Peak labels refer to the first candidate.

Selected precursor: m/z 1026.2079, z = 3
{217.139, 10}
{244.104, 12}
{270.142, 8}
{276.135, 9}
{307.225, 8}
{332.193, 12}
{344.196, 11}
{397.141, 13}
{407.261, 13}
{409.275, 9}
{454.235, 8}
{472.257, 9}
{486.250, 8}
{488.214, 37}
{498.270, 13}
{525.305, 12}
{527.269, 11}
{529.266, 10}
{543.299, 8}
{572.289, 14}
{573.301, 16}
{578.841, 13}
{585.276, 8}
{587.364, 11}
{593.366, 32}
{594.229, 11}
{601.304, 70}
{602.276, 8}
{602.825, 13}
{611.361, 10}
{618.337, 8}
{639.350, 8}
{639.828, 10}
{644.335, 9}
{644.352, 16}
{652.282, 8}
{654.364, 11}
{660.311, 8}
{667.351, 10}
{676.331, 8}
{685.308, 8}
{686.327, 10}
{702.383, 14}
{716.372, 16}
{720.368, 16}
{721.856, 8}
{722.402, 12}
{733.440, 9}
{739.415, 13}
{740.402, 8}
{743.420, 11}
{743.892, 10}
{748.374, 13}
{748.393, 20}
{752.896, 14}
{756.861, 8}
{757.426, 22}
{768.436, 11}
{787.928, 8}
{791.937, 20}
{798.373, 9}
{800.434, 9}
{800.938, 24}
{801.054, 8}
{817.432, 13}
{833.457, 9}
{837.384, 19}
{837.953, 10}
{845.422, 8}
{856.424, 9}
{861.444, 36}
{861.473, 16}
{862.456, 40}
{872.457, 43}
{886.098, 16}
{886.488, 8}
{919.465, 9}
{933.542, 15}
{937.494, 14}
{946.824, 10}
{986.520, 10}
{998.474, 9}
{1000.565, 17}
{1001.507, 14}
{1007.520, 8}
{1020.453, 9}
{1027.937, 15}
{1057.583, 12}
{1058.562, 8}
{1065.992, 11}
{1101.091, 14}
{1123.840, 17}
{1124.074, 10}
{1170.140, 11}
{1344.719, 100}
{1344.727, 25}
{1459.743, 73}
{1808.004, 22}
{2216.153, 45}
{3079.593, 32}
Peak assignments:
y3 407.261
y5 593.366
y12 1344.719
y13 1459.743
y20 2216.153
b4 488.214
b5 601.304
b6 748.374
b7 861.444
b9 1057.583
y13-17(2+) 721.856
y18-18(2+) 1001.507
a2 217.139
a7 833.457
internal PVF 344.196
internal PVFQ 472.257
Candidate: MLENIFLPVFQATIDPNSNPELSVFLK
Probability correct: 90%
Modified residues: none
Formula: C143H222N32O41S
Calculated mass: 3075.5991 Da
Mass error: +0.9 ppm
Cleavages seen: 9 of 26
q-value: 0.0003

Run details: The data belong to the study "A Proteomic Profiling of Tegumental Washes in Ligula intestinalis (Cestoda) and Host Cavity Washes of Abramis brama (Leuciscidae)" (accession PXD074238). Sample conditions: extract: PBS wash with protease inhibitors. Enzyme: trypsin. Source instrument: timsTOF Pro.